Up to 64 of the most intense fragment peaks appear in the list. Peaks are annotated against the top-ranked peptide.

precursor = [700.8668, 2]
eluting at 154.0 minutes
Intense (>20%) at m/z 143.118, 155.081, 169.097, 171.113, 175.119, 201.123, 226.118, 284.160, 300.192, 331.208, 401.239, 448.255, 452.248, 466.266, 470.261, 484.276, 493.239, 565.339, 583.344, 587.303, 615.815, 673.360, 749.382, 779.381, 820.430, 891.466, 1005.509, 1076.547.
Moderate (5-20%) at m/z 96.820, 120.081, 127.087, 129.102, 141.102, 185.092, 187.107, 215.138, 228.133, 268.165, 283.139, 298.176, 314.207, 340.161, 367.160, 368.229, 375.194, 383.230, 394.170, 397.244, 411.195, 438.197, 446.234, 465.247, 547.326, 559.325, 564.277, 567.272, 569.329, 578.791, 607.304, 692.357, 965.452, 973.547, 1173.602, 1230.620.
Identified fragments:
  120.081 imm. F
  127.087 int(GP-CO)
  141.102 int(PA-CO)
  143.118 a2
  155.081 int(GP)
  169.097 int(PA)
  171.113 b2
  175.119 y1
  226.118 int(GPA)
  228.133 b3
  268.165 int(LGP)
  283.139 int(PAN)
  331.208 y3
  340.161 int(GPAN)
  446.234 y4
  493.239 b6-NH3
  564.277 b7-NH3
  578.791 y11-NH3²⁺
  587.303 y11²⁺
  607.304 y12-NH3²⁺
  615.815 y12²⁺
  673.360 y6
  692.357 precursor-NH3²⁺
  820.430 y7
  891.466 y8
  1005.509 y9
  1076.547 y10
  1173.602 y11
  1230.620 y12
Possible peptides:
- GLGPANAFNLDGVR | 0.99
Molecular formula: C61H97N19O19
Monoisotopic mass: 1399.7208 Da
Intensity explained: 53%
Cleavage: one end was not made by the enzyme

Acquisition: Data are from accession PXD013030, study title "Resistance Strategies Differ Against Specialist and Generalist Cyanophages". The digest was prepared with trypsin. Setup: Q Exactive, HCD.